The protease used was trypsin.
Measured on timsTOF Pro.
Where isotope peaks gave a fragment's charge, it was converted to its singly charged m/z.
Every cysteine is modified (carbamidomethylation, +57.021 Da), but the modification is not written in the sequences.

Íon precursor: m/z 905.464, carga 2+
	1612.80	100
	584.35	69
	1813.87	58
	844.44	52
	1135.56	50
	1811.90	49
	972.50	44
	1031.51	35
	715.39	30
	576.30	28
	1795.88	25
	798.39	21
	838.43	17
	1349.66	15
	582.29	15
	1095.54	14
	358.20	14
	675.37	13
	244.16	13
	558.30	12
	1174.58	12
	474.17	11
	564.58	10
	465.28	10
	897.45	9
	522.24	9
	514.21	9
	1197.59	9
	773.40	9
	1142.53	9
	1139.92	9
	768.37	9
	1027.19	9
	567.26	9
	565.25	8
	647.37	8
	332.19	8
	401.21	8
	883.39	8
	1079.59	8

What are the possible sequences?
LLFSDVYQEMPAQLR
Certainty: 0.99

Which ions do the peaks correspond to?
558.30: b5-H2O, 576.30: b5, 584.35: y5, 647.37: a6, 675.37: b6, 715.39: y6, 838.43: b7, 844.44: y7, 972.50: y8, 1095.54: b9, 1135.56: y9, 1349.66: y11

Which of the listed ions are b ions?
b5, b6, b7 and b9.